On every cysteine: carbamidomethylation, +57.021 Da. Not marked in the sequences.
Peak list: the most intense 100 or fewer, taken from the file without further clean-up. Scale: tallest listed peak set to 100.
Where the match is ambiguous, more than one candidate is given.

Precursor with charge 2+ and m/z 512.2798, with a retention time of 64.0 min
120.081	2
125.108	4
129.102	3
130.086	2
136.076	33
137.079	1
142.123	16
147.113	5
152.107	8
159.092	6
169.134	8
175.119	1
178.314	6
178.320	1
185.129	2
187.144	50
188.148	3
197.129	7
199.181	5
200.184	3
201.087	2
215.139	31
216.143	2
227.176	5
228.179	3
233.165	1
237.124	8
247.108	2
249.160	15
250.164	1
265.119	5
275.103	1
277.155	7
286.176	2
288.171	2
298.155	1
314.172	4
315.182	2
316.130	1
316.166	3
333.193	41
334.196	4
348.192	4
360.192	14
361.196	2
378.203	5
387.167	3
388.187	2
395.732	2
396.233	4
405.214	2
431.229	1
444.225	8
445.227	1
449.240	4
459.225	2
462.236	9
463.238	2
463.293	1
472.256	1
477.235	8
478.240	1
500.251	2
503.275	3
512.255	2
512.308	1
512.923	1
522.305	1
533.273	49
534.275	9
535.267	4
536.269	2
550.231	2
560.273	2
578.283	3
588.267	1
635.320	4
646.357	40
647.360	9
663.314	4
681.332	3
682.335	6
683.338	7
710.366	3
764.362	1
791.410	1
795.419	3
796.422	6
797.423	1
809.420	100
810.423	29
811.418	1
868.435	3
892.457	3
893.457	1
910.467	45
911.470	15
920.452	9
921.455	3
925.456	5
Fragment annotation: y_1 +K (147.113), y_2 +W (333.193), y_3 +E (462.236), y_4 +A (533.273), y_5 +I (646.357), y_6 +Y (809.420), y_6++ (405.214), y_7 +T (910.467), b_2 +LT (215.139), b_3 +Y (378.203), y_1-H2O (129.102), y_1-NH3 (130.086), y_2-H2O (315.182), y_2-NH3 (316.166), y_3-H2O (444.225), y_6-H2O (791.410), y_7-H2O (892.457), b_2-H2O (197.129), b_3-H2O (360.192), a_2 (187.144), precursor-H2O++ (503.275), internal-IA (185.129), internal-AE (201.087), internal-TY-CO (237.124), internal-TY-H2O (247.108), internal-YI-CO (249.160), internal-TY (265.119), internal-YI (277.155), internal-IAE (314.172), internal-EW (316.130), internal-YIA (348.192), internal-AEW (387.167), internal-TYIA (449.240), internal-YIAE (477.235), internal-IAEW (500.251), immonium Y (136.076), immonium W (159.092), immonium Y iso1 (137.079), a_2 iso1 (188.148), b_2 iso1 (216.143), internal-YI-CO iso1 (250.164), y_2 iso1 (334.196), b_3-H2O iso1 (361.196), y_3-H2O iso1 (445.227), y_3 iso1 (463.238), internal-YIAE iso1 (478.240), y_4 iso1 (534.275), y_5 iso1 (647.360), y_6 iso1 (810.423), y_7-H2O iso1 (893.457), y_7 iso1 (911.470)
ID: LTYIAEWK
Confidence in the match: very high
Other possibilities: none in contention
Calculated mass: 1022.5437 Da
Mass error: +1.3 ppm
Share of listed intensity explained: 79%
Bonds covered: 7 of 7
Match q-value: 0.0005
Source protein: Mannosyl-oligosaccharide 1,2-alpha-mannosidase IA (MAN1A1, P33908)
Organism: Homo sapiens
Observed mass: 1022.545 Da
Specificity: one end was not made by the enzyme

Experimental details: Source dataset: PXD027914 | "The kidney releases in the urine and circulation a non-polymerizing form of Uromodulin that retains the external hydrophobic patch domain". The sample analysed here came from Homo sapiens. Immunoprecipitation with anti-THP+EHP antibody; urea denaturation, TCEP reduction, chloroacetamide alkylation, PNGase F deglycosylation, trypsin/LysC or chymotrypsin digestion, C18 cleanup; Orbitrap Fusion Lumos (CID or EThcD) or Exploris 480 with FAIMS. Recorded for this sample: method: Orbitrap Fusion Lumos, trypsin digest, EThcD. Digestion enzyme: trypsin. Spectra were acquired by HCD fragmentation.